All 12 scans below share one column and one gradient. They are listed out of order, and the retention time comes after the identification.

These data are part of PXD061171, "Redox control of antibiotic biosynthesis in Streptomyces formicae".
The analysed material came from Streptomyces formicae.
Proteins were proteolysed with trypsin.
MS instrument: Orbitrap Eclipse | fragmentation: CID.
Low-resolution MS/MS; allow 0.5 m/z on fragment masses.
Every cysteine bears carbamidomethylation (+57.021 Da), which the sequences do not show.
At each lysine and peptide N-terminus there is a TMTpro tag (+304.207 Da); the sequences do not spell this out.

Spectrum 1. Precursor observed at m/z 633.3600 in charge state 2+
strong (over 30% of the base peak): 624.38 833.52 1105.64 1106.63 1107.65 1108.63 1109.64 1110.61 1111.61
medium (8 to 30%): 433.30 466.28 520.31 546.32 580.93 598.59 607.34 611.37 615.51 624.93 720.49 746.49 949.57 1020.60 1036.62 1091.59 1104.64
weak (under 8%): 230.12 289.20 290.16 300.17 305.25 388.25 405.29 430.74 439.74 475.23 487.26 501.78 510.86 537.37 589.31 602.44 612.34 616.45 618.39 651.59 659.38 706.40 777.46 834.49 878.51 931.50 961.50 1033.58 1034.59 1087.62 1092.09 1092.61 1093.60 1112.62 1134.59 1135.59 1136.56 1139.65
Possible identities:
* QSSLGTAAAR (prob. 0.99)
Fragment matches: 300.17 -> y3-NH3+ | 388.25 -> y4+ | 405.29 -> a1+ | 433.30 -> b1+ | 520.31 -> b2+ | 546.32 -> y6+ | 589.31 -> b3-H2O+ | 607.34 -> b3+ | 624.38 -> p-H2O++ | 659.38 -> y7+ | 720.49 -> b4+ | 746.49 -> y8+ | 777.46 -> b5+ | 833.52 -> y9+ | 834.49 -> y9+ isotope | 878.51 -> b6+ | 931.50 -> b7-H2O+ | 949.57 -> b7+ | 1020.60 -> b8+ | 1091.59 -> b9+
Eluted at 39.5 min

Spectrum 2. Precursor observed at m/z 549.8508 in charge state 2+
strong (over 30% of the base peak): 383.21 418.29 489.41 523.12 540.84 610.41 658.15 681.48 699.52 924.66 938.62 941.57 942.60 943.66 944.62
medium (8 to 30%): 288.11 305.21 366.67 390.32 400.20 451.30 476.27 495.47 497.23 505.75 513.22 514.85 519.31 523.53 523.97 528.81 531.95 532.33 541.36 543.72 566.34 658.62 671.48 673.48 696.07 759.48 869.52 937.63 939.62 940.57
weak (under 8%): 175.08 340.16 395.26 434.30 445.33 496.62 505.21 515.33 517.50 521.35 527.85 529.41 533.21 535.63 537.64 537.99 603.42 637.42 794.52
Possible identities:
* IAPIPGAR (prob. 0.95)
Fragment matches: 175.08 -> y1+ | 390.32 -> a1+ | 400.20 -> y4+ | 418.29 -> b1+ | 489.41 -> b2+ | 513.22 -> y5+ | 540.84 -> p-H2O++ | 610.41 -> y6+ | 671.48 -> a4+ | 681.48 -> y7+ | 699.52 -> b4+ | 924.66 -> b7+
Eluted at 60.9 min

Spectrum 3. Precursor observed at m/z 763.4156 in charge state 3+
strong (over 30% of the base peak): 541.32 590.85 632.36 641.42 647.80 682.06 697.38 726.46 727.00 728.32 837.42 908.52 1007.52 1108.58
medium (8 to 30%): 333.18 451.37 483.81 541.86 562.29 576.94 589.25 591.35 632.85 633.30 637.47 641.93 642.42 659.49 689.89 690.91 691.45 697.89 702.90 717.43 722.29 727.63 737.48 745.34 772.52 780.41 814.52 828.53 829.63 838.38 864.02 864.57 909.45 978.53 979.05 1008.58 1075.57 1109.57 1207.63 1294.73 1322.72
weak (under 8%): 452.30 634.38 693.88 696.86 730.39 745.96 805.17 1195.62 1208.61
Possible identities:
* VLAALGHDVTVAGFAGGDTGR (prob. 0.99)
Fragment matches: 333.18 -> y3+ | 483.81 -> b7++ | 541.32 -> b8++ | 562.29 -> y6+ | 590.85 -> b9++ | 632.36 -> b10-H2O++ | 633.30 -> y7+ | 634.38 -> y7+ isotope | 641.42 -> b10++ or b4-H2O+ | 659.49 -> b4+ | 682.06 -> b11-H2O++ | 690.91 -> b11++ | 717.43 -> b12-H2O++ | 726.46 -> b12++ | 730.39 -> y15++ | 745.96 -> b13-H2O++ | 772.52 -> b5+ | 780.41 -> y8+ | 828.53 -> b14++ | 829.63 -> b6+ | 837.42 -> y9+ | 838.38 -> y9+ isotope | 864.02 -> b15++ | 908.52 -> y10+ | 909.45 -> y10+ isotope | 978.53 -> b18++ | 1007.52 -> y11+ | 1008.58 -> y11+ isotope | 1108.58 -> y12+ | 1109.57 -> y12+ isotope | 1207.63 -> y13+ | 1208.61 -> y13+ isotope | 1322.72 -> y14+
Eluted at 89.9 min

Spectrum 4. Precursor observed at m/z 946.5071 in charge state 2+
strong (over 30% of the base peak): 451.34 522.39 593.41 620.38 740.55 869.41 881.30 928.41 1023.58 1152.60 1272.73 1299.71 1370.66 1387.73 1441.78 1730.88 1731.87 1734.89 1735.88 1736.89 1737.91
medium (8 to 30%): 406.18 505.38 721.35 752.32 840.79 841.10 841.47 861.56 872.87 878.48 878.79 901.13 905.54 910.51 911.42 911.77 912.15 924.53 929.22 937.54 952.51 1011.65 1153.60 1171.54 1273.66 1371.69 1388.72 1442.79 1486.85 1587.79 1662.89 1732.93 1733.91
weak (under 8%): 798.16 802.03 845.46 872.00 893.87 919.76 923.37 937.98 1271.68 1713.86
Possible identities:
* TVDTCAAEFAAK (prob. 0.99)
Fragment matches: 406.18 -> b1+ | 451.34 -> y1+ | 505.38 -> b2+ | 522.39 -> y2+ | 593.41 -> y3+ | 620.38 -> b3+ | 721.35 -> b4+ | 740.55 -> y4+ | 869.41 -> y5+ | 924.53 -> a6+ | 937.54 -> p-H2O++ | 952.51 -> b6+ | 1011.65 -> y7+ | 1023.58 -> b7+ | 1152.60 -> b8+ | 1171.54 -> y8+ | 1271.68 -> a9+ | 1272.73 -> y9+ | 1273.66 -> y9+ isotope | 1299.71 -> b9+ | 1370.66 -> b10+ | 1371.69 -> b10+ isotope | 1387.73 -> y10+ | 1388.72 -> y10+ isotope | 1441.78 -> b11+ | 1442.79 -> b11+ isotope | 1486.85 -> y11+
Eluted at 65.5 min

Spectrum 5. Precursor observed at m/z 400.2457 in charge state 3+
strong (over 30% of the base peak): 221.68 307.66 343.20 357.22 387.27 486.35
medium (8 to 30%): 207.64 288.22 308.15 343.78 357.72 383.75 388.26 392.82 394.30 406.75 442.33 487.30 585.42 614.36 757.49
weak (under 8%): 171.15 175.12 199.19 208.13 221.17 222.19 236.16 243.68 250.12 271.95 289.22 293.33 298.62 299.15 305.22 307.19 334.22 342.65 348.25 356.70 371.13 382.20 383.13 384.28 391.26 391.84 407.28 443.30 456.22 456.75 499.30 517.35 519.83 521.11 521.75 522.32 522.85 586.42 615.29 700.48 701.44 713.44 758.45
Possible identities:
* HGDVVVIR (prob. 0.99)
Fragment matches: 175.12 -> y1+ | 221.68 -> b1++ | 250.12 -> b2++ | 288.22 -> y2+ | 293.33 -> y5++ | 307.66 -> b3++ | 357.22 -> b4++ | 387.27 -> y3+ | 388.26 -> y3+ isotope | 394.30 -> p-H2O+++ | 406.75 -> b5++ | 442.33 -> b1+ | 443.30 -> b1+ isotope | 486.35 -> y4+ | 487.30 -> y4+ isotope | 585.42 -> y5+ | 614.36 -> b3+ | 615.29 -> b3+ isotope | 700.48 -> y6+ | 701.44 -> y6+ isotope | 713.44 -> b4+ | 757.49 -> y7+ | 758.45 -> y7+ isotope
Eluted at 47.9 min

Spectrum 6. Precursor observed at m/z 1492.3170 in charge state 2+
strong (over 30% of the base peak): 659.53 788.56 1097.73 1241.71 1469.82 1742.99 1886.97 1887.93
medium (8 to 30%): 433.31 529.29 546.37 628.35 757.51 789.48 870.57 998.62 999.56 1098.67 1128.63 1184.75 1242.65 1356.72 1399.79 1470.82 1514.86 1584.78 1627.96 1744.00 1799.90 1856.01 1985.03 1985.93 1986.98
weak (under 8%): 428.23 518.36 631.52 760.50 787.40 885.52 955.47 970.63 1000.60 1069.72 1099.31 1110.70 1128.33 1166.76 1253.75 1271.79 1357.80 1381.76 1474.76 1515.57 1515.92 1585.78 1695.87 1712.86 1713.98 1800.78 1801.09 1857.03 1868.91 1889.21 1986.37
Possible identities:
* QLLEPLVSSQDLDLEEIEVTPVGR (prob. 0.99)
Fragment matches: 428.23 -> y4+ | 433.31 -> b1+ | 518.36 -> a2+ | 529.29 -> y5+ or b2-NH3+ | 546.37 -> b2+ | 628.35 -> y6+ | 631.52 -> a3+ | 659.53 -> b3+ | 757.51 -> y7+ | 760.50 -> a4+ | 788.56 -> b4+ | 789.48 -> b4+ isotope | 870.57 -> y8+ | 885.52 -> b5+ | 970.63 -> a6+ | 998.62 -> b6+ | 999.56 -> y9+ | 1000.60 -> y9+ isotope | 1069.72 -> a7+ | 1097.73 -> b7+ | 1098.67 -> b7+ isotope | 1110.70 -> y10-H2O+ | 1128.63 -> y10+ | 1166.76 -> b8-H2O+ | 1184.75 -> b8+ | 1241.71 -> y11+ | 1242.65 -> y11+ isotope | 1253.75 -> b9-H2O+ | 1271.79 -> b9+ | 1356.72 -> y12+ | 1357.80 -> y12+ isotope | 1381.76 -> b10-H2O+ | 1399.79 -> b10+ | 1469.82 -> y13+ | 1470.82 -> y13+ isotope | 1514.86 -> b11+ | 1584.78 -> y14+ | 1585.78 -> y14+ isotope | 1627.96 -> b12+ | 1695.87 -> y15-NH3+ | 1712.86 -> y15+ | 1713.98 -> y15+ isotope | 1742.99 -> b13+ | 1744.00 -> b13+ isotope | 1799.90 -> y16+ | 1800.78 -> y16+ isotope | 1856.01 -> b14+ | 1857.03 -> b14+ isotope | 1868.91 -> y17-H2O+ | 1886.97 -> y17+ | 1887.93 -> y17+ isotope | 1985.03 -> b15+ | 1985.93 -> y18+
Eluted at 99.4 min

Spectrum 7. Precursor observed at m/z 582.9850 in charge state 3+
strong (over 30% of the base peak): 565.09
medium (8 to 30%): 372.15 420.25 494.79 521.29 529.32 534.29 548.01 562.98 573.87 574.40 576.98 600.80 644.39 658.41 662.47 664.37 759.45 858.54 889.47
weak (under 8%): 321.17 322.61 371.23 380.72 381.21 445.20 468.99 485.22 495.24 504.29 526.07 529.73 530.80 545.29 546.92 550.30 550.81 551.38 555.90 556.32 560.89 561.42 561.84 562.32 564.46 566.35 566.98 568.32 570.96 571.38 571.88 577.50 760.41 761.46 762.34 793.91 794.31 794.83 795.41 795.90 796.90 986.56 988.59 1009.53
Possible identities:
* AQGTVQVTHTGTSR (prob. 0.99)
Fragment matches: 420.25 -> y4+ | 494.79 -> b7++ | 521.29 -> y5+ | 534.29 -> y10-H2O++ | 561.42 -> b3+ | 644.39 -> b4-H2O+ | 658.41 -> y6+ | 662.47 -> b4+ | 664.37 -> b10++ | 759.45 -> y7+ | 760.41 -> y7+ isotope | 761.46 -> b5+ | 762.34 -> b5+ isotope | 858.54 -> y8+ | 889.47 -> b6+ | 986.56 -> y9+ | 988.59 -> b7+
Eluted at 36.2 min

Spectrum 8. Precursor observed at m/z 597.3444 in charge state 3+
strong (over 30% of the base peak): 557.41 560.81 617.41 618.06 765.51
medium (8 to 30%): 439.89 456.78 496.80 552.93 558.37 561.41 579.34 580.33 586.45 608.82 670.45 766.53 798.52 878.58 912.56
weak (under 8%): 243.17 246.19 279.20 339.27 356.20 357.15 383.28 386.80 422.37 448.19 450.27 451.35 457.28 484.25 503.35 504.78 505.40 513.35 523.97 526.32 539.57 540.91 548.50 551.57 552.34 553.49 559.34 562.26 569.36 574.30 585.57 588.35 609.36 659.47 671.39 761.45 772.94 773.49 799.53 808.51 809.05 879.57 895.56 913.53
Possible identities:
* IEAFINQLPDVAR (prob. 0.99)
Fragment matches: 246.19 -> y2+ | 439.89 -> b5++ | 456.78 -> y8++ | 496.80 -> b6++ | 513.35 -> y9++ | 557.41 -> y5+ | 558.37 -> y5+ isotope | 560.81 -> b7++ | 617.41 -> b8++ | 670.45 -> y6+ | 671.39 -> y6+ isotope | 765.51 -> b4+ | 766.53 -> b4+ isotope | 798.52 -> y7+ | 808.51 -> b12++ | 878.58 -> b5+ | 879.57 -> b5+ isotope | 912.56 -> y8+ | 913.53 -> y8+ isotope
Eluted at 97.0 min

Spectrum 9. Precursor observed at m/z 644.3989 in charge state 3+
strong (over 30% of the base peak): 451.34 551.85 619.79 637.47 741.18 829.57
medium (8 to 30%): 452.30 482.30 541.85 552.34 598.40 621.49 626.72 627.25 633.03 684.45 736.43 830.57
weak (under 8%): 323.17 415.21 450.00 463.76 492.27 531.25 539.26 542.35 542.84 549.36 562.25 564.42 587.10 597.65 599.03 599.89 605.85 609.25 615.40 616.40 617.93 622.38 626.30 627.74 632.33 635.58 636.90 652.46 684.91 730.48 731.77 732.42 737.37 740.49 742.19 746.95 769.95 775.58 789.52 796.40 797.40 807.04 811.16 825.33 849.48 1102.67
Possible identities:
* GTVPAVPGVIDGLK (prob. 0.99)
Fragment matches: 451.34 -> y1+ | 452.30 -> y1+ isotope | 541.85 -> b9++ | 551.85 -> y8++ | 564.42 -> y2+ | 598.40 -> b10++ | 621.49 -> y3+ | 622.38 -> y3+ isotope | 636.90 -> y10++ | 684.45 -> b12++ | 730.48 -> b5+ | 736.43 -> y4+ | 737.37 -> y4+ isotope | 741.18 -> b13++ | 829.57 -> b6+ | 830.57 -> b6+ isotope | 849.48 -> y5+ | 1102.67 -> y8+
Eluted at 84.8 min

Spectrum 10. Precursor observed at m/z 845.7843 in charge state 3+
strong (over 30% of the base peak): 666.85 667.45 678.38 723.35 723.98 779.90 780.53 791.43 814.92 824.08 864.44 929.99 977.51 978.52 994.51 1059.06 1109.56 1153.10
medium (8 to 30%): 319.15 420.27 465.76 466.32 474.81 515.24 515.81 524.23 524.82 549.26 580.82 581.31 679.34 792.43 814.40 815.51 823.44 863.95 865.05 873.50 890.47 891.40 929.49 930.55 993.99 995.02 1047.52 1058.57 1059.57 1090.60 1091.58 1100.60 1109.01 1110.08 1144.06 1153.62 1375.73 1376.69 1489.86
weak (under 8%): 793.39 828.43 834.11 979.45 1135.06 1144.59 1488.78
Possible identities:
* HAYGNTVLGDLLSVLEETSGR (prob. 0.99)
Fragment matches: 319.15 -> y3+ | 420.27 -> y4+ | 474.81 -> b6++ | 524.23 -> b7++ | 549.26 -> y5+ | 580.82 -> b8++ | 666.85 -> b10++ | 678.38 -> y6+ | 679.34 -> y6+ isotope | 723.35 -> b11++ | 779.90 -> b12++ | 791.43 -> y7+ | 792.43 -> y7+ isotope | 823.44 -> b13++ | 890.47 -> y8+ | 891.40 -> y8+ isotope | 929.49 -> b15++ | 930.55 -> y18++ or b6-H2O+ | 977.51 -> y9+ | 978.52 -> y9+ isotope | 994.51 -> b16++ | 1047.52 -> b7+ or y20++ | 1059.06 -> b17++ | 1090.60 -> y10+ | 1091.58 -> y10+ isotope | 1109.56 -> b18++ | 1153.10 -> b19++ | 1375.73 -> y13+ | 1488.78 -> y14+
Eluted at 111.5 min

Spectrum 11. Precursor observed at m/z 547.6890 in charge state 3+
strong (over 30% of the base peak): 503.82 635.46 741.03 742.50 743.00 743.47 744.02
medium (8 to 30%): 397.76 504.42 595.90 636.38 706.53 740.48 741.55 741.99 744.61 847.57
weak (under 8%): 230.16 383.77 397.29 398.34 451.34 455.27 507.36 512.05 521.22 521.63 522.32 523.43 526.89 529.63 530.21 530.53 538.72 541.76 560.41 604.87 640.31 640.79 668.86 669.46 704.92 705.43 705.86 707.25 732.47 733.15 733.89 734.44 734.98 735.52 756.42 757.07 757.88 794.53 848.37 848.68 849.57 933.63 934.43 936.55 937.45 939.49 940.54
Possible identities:
* GKPDLAK (prob. 0.98)
Fragment matches: 397.76 -> b2++ | 451.34 -> y1+ | 503.82 -> b4++ | 522.32 -> y2+ | 523.43 -> y2+ isotope | 560.41 -> b5++ | 595.90 -> b6++ | 635.46 -> y3+ | 636.38 -> y3+ isotope | 794.53 -> b2+ | 847.57 -> y5+ | 848.37 -> y5+ isotope
Eluted at 53.9 min

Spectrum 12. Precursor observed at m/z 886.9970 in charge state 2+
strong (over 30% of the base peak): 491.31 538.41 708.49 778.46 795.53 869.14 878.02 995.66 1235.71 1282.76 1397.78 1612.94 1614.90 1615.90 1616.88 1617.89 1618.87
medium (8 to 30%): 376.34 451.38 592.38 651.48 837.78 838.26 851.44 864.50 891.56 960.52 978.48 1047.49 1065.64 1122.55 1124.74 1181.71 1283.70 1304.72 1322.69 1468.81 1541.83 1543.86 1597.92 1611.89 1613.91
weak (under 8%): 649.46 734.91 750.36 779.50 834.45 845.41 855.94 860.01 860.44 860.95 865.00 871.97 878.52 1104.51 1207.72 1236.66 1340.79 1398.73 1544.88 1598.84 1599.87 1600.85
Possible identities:
* ADTGELSSGLSK (prob. 0.99)
Fragment matches: 376.34 -> b1+ | 451.38 -> y1+ | 491.31 -> b2+ | 538.41 -> y2+ | 592.38 -> b3+ | 649.46 -> b4+ | 651.48 -> y3+ | 708.49 -> y4+ | 750.36 -> a5+ | 778.46 -> b5+ | 779.50 -> b5+ isotope | 795.53 -> y5+ | 864.50 -> y6-H2O+ | 878.02 -> p-H2O++ | 891.56 -> b6+ | 960.52 -> b7-H2O+ | 978.48 -> b7+ | 995.66 -> y7+ | 1047.49 -> b8-H2O+ | 1065.64 -> b8+ | 1104.51 -> b9-H2O+ | 1122.55 -> b9+ | 1124.74 -> y8+ | 1181.71 -> y9+ | 1207.72 -> a10+ | 1235.71 -> b10+ | 1236.66 -> b10+ isotope | 1282.76 -> y10+ | 1283.70 -> y10+ isotope | 1304.72 -> b11-H2O+ | 1322.69 -> b11+ | 1397.78 -> y11+ | 1398.73 -> y11+ isotope
Eluted at 60.9 min